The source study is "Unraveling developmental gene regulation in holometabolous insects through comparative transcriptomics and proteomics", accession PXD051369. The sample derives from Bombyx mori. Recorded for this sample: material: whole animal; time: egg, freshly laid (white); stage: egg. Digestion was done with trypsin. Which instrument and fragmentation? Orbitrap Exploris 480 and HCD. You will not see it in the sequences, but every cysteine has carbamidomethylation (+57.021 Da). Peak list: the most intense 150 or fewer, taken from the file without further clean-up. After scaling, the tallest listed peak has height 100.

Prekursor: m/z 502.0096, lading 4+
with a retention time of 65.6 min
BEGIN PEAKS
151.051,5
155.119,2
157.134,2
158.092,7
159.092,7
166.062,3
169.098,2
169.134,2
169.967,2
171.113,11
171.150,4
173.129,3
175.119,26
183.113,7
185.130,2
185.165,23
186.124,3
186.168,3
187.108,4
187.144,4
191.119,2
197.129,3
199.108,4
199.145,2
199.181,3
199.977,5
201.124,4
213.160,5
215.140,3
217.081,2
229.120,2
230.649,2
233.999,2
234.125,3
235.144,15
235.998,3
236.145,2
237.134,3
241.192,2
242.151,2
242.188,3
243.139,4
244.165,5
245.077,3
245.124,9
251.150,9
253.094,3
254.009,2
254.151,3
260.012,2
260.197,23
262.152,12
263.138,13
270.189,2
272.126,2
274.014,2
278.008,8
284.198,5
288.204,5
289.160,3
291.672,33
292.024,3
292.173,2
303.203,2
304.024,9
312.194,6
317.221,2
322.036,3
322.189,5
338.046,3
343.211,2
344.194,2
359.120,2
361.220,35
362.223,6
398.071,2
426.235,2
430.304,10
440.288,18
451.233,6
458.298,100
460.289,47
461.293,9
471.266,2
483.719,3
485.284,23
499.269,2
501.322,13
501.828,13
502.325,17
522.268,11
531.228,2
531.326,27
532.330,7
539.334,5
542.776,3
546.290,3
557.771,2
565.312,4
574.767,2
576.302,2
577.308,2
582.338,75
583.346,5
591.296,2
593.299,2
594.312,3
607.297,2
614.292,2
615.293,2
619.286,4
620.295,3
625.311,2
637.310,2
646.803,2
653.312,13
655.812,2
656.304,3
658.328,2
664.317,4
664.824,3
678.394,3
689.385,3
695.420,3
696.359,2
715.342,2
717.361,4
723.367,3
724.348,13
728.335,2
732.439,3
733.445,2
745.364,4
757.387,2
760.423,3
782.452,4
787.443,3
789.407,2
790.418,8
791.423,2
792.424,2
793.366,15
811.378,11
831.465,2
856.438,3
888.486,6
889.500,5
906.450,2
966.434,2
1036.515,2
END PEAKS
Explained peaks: [(175.119, "y1 +R"), (262.152, "y2 +S"), (361.220, "y3 +V"), (460.289, "y4 +V"), (230.649, "y4^2+"), (531.326, "y5 +A"), (678.394, "y6 +F"), (1036.515, "y9 +DEN"), (263.138, "b2 +VY"), (499.269, "b4 +VH"), (614.292, "b5 +D"), (728.335, "b7 +GG"), (856.438, "b8 +K"), (542.776, "b10^2+ +LD"), (607.297, "b11^2+ +E"), (664.317, "b12^2+ +N"), (158.092, "y1-NH3"), (245.124, "y2-NH3"), (343.211, "y3-H2O"), (745.364, "y14-NH3^2+"), (344.194, "b3-H2O"), (653.312, "b6-H2O"), (235.144, "a2"), (359.120, "internal-DEN"), (236.145, "a2 isotope"), (362.223, "y3 isotope"), (461.293, "y4 isotope"), (532.330, "y5 isotope"), (615.293, "b5 isotope"), (664.824, "b12^2+ isotope")]
Rank 1: VYVHDGGKLDENFAVVSR [very high, 99%]
Mods: none | Molecular formula: C89H137N25O28 | Calculated monoisotopic mass: 2004.0065 Da | Intensity explained: 26% | Backbone bonds with an ion: 14 of 17 | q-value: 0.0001 | Order not shown by the fragments: V1-Y2, V3-H4
Probable co-eluting peptide: LHAEAMASLPPNVR, 3+, precursor 502.60. Ions: b2 251.150, b3 322.189, b4 451.233, y4 485.284, b5 522.268, y5 582.338, y6 695.420, b7 724.348, y7 782.452, b8 811.378